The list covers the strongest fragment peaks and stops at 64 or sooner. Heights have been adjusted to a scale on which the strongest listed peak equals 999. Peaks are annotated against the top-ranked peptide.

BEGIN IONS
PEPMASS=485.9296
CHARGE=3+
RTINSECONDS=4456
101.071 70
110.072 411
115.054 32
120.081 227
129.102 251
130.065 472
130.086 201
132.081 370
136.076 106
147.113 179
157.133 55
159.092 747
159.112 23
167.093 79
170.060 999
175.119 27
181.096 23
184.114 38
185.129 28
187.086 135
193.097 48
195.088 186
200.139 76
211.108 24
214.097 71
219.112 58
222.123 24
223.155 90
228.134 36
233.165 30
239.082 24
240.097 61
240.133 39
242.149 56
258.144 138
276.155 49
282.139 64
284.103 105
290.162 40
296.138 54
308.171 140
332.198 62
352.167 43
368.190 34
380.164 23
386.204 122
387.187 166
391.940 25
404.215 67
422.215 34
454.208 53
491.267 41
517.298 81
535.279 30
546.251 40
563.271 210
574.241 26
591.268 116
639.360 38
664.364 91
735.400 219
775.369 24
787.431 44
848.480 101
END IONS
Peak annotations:
  147.11 y1 +K
  276.16 y2 +E
  404.22 y3 +Q
  517.30 y4 +I
  664.36 y5 +F
  735.40 y6 +A
  848.48 y7 +I
  129.10 y1-H2O
  130.09 y1-NH3
  258.14 y2-H2O
  386.20 y3-H2O
  387.19 y3-NH3
  284.10 b2-NH3
  454.21 b4-NH3
  591.27 b5-NH3
  296.14 b5-NH3++
  157.13 internal IA-CO
  167.09 internal GH-CO
  185.13 internal IA
  195.09 internal GH
  200.14 internal NL-CO
  219.11 internal AF
  228.13 internal NL
  242.15 internal IQ
  308.17 internal LGH
  332.20 internal IAF
  422.22 internal NLGH
  101.07 Q immonium
  110.07 H immonium
  120.08 F immonium
  159.09 W immonium
Top candidate: WNLGHIAFIQEK (prob. 99%)
Bonds covered: 7 of 11; Species: Priestia megaterium; Precursor neutral mass: 1454.767 Da

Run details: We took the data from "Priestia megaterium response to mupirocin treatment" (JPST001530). The sample was prepared from Priestia megaterium NBRC 15308 = ATCC 14581. Recorded for this sample: strain: NBRC 15308 (ATCC 14581). The proteins underwent trypsin digestion. The spectra were recorded on Q Exactive.